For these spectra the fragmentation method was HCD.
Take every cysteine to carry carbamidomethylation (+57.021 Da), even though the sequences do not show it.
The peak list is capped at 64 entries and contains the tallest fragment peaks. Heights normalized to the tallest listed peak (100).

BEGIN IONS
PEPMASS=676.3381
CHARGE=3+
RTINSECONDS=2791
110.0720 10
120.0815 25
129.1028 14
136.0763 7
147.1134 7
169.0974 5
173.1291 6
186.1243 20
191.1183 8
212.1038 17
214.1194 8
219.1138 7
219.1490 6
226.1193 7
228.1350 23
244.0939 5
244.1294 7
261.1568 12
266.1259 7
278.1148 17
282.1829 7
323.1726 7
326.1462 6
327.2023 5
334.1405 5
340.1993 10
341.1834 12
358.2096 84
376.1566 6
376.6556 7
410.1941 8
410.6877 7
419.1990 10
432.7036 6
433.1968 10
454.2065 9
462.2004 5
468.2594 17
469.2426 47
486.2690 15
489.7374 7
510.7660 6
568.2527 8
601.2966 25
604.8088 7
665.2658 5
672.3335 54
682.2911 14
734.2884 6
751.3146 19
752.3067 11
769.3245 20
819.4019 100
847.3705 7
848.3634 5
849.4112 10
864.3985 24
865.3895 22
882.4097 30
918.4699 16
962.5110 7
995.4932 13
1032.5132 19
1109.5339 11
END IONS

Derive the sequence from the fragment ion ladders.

The uncharged mass of the precursor at m/z 676.3381 (3+) is 2025.992 Da.

y series, reading in from the C-terminus, initial value water plus a proton (19.018):
y1 147.1134: +128.0956 = K
y2 261.1568: +114.0434 = N
y3 358.2096: +97.0528 = P
y4 486.2690: +128.0594 = Q
y5 601.2966: +115.0276 = D
y6 672.3335: +71.0369 = A
y7 819.4019: +147.0684 = F
y8 918.4699: +99.0680 = V
y9 1032.5132: +114.0433 = N
Delta mass, final y ion to intact peptide (MH+): 994.49 = a gap (residues unknown)

Reading from the N-terminal end, the b series starts at a proton (1.007):
b(n) 326.1462: +325.1389 = a gap (residues unknown)
b(n) 454.2065: +128.0603 = Q
b(n) 568.2527: +114.0462 = N
b(n) 682.2911: +114.0384 = N
b(n) 769.3245: +87.0334 = S
b(n) 882.4097: +113.0852 = L/I
b(n) 995.4932: +113.0835 = L/I
b(n) 1109.5339: +114.0407 = N

Combined: <325.1389>QNNSLLNVFADQPNK. These steps give only the mass of each gap. Any L could be I.

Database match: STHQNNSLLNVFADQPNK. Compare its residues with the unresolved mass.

The gap of 325.1389 is STH, calculated 325.139.
Total: 2025.987 Da calculated, 2025.992 Da from the precursor.

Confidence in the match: confident, 99%
Peaks accounted for:
m/z 110.0720: H immonium
m/z 120.0815: F immonium
m/z 129.1028: y1-H2O
m/z 147.1134: y1
m/z 186.1243: NV-CO internal
m/z 191.1183: FA-CO internal
m/z 212.1038: PN internal
m/z 214.1194: NV internal
m/z 219.1138: FA internal
m/z 226.1193: QP internal
m/z 228.1350: LN internal
m/z 244.0939: DQ internal
m/z 244.1294: y2-NH3
m/z 261.1568: y2
m/z 266.1259: HQ internal
m/z 326.1462: b3
m/z 327.2023: LNV internal
m/z 334.1405: FAD internal
m/z 340.1993: y3-H2O
m/z 341.1834: y3-NH3
m/z 358.2096: y3
m/z 376.1566: b7-H2O^2
m/z 376.6556: b7-NH3^2
m/z 432.7036: b8-H2O^2
m/z 433.1968: b8-NH3^2
m/z 454.2065: b4
m/z 462.2004: FADQ internal
m/z 468.2594: y4-H2O
m/z 469.2426: y4-NH3
m/z 486.2690: y4
m/z 489.7374: b9-NH3^2
m/z 568.2527: b5
m/z 601.2966: y5
m/z 604.8088: b11^2
m/z 665.2658: b6-NH3
m/z 672.3335: y6
m/z 682.2911: b6
m/z 751.3146: b7-H2O
m/z 769.3245: b7
m/z 819.4019: y7
m/z 864.3985: b8-H2O
m/z 865.3895: b8-NH3
m/z 882.4097: b8
m/z 918.4699: y8
m/z 995.4932: b9
m/z 1032.5132: y9
m/z 1109.5339: b10